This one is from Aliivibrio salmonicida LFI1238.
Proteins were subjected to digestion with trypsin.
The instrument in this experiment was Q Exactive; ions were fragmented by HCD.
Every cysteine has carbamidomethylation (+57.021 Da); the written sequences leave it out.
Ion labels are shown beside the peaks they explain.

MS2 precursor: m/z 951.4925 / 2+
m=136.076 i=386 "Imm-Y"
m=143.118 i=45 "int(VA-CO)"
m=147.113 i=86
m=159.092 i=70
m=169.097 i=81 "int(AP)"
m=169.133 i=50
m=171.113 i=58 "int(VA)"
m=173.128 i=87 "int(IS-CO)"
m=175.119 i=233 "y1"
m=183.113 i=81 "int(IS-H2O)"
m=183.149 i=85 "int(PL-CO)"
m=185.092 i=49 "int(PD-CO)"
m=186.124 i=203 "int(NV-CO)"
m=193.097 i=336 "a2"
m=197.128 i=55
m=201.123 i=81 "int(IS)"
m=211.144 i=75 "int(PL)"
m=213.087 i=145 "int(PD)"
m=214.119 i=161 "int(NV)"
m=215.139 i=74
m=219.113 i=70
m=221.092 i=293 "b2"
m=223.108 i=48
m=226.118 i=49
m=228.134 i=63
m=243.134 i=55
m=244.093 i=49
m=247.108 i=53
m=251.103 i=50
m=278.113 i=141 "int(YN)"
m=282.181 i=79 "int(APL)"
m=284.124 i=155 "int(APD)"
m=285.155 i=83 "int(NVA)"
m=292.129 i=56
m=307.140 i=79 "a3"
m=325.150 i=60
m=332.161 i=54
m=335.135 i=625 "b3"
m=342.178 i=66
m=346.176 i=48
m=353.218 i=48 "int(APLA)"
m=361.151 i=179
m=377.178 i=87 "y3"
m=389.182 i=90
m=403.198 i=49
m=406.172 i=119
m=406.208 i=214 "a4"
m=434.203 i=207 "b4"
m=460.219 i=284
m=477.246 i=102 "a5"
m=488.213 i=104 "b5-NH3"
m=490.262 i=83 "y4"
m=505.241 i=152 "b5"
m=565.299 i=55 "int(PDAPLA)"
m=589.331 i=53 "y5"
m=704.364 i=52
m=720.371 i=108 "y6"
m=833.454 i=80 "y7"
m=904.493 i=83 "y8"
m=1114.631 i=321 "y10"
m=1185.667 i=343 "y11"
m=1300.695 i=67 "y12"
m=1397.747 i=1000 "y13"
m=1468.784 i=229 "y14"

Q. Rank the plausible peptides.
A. GYNVAPDAPLAIMVISDR
Certainty: very strong, 99%

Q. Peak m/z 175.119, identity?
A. m/z 175.119 is assigned as y1, that is, the last residue (R), charge 1+.